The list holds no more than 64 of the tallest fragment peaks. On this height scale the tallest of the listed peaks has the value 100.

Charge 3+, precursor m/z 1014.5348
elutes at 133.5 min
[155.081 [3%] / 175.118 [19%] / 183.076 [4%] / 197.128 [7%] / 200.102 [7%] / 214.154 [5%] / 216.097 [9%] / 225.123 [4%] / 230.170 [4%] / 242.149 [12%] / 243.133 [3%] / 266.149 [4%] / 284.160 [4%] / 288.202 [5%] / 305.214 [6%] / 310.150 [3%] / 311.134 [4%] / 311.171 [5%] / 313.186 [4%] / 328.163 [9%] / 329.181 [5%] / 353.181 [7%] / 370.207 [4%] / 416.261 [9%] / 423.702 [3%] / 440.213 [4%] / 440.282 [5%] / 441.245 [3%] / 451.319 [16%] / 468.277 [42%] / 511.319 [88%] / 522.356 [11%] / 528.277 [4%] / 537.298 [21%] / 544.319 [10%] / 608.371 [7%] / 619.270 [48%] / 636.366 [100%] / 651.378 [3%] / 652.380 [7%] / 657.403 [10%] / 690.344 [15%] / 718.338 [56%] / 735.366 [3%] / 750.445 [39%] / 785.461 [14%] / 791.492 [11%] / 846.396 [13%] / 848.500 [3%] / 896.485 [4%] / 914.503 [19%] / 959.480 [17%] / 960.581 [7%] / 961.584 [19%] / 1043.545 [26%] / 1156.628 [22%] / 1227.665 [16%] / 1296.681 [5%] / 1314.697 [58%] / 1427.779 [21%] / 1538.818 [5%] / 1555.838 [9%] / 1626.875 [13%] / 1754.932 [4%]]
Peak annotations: y1 +R = 175.12, y2 +I = 288.20, y3 +Q = 416.26, y4 +Q = 544.32, y5 +L = 657.40, y6 +Q = 785.46, y7 +E = 914.50, y8 +E = 1043.55, y9 +L = 1156.63, y10 +A = 1227.67, y11 +S = 1314.70, y12 +I = 1427.78, y13 +Q = 1555.84, y14 +A = 1626.88, y15 +Q = 1754.93, b1 +(tmtpro)-Y = 468.28, b2 +C(triox) = 619.27, b3 +V = 718.34, b4 +Q = 846.40, b5 +L = 959.48, y7-H2O = 896.49, y11-H2O = 1296.68, y13-NH3 = 1538.82, a1 = 440.28, a3 = 690.34, QA internal = 200.10, QL-CO internal = 214.15, SQ internal = 216.10, LE-H2O internal = 225.12, QL internal = 242.15, LE internal = 243.13, QLS-H2O internal = 311.17, IQA internal = 313.19, QAQ internal = 328.16, QLS internal = 329.18, QIQ internal = 370.21, QIQA internal = 441.25, intact tag = 305.21
Plausible peptides:
1. (tmtpro)-YC(triox)VQLSQIQAQISALEEQLQQIR - highly likely, 90%
Formula: C124[13C]7H218N34[15N]2O44S; Monoisotopic mass: 3040.5824 Da; Precursor error: +0.1 ppm; Backbone bonds with an ion: 20 of 22; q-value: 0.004; From protein: Keratin, type I cytoskeletal 10 (KRT10, P13645); Position in protein: 400-422; Species: Homo sapiens; Precursor neutral mass: 3040.583 Da; Stretches of unproven order: S6-I8

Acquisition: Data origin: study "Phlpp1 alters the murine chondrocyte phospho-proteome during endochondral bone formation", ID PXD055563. The biological material was derived from Mus musculus. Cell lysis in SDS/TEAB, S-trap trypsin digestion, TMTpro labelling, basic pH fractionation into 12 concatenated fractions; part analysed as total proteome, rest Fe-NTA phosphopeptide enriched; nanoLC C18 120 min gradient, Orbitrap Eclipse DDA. Recorded for this sample: material: chondrocytes; extract: total protein (unenriched); fraction: 10. Protease for the digest: trypsin.